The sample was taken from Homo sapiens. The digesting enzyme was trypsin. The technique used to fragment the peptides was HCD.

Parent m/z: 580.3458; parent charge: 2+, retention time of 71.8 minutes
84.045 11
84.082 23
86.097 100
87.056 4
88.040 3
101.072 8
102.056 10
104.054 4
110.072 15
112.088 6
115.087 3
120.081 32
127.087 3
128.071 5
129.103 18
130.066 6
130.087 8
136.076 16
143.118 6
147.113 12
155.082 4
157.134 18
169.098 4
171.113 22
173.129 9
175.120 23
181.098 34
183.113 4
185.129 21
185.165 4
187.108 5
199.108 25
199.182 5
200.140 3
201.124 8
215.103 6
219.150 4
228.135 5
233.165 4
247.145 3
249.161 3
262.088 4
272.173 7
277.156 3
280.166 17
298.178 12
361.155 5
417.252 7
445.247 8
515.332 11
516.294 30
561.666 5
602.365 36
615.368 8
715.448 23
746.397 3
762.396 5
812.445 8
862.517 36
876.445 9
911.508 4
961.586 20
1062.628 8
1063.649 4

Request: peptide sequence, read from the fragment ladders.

The precursor at m/z 580.3458, charge 2+, has a neutral mass of 1158.677 Da.

y ions read from the C-terminal end; the starting point is water plus a proton (19.018):
y1 175.120: +156.102 = R
y ion 515.332: +340.212 = an unassigned stretch
y ion 602.365: +87.033 = S
y ion 715.448: +113.083 = L/I
y ion 862.517: +147.069 = F
y ion 961.586: +99.069 = V
y ion 1062.628: +101.042 = T
From the last y ion to the whole peptide (MH+): 97.06 = P

With a proton (1.007) as the starting point, the b ladder from the N-terminus reads:
b2 199.108: +198.101 = a gap that may be P + T (this step gives no order)
b3 298.178: +99.070 = V
b4 445.247: +147.069 = F

So far the sequence reads PTVFLS[gap 340.212]R, with masses in place of the unread parts. I and L are not distinguished.

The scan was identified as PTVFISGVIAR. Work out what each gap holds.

340.212: GVIA, 340.211 by calculation
The peptide's calculated mass is 1158.676 Da.

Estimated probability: 99%
Ions assigned: 86.097 = Imm-L/I, 602.365 = y6, 862.517 = y8, 181.098 = b2-H2O, 120.081 = Imm-F, 199.108 = b2, 175.120 = y1, 715.448 = y7, 171.113 = a2, 185.129 = internal IA, 961.586 = y9, 157.134 = internal IA-CO, 280.166 = b3-H2O, 298.178 = b3, 515.332 = y5, 173.129 = internal TV-CO, 1062.628 = y10, 445.247 = b4, 201.124 = internal TV, 417.252 = a4, 112.088 = Imm-R-NH3, 183.113 = internal TV-H2O, 219.150 = internal VF-CO, 247.145 = internal VF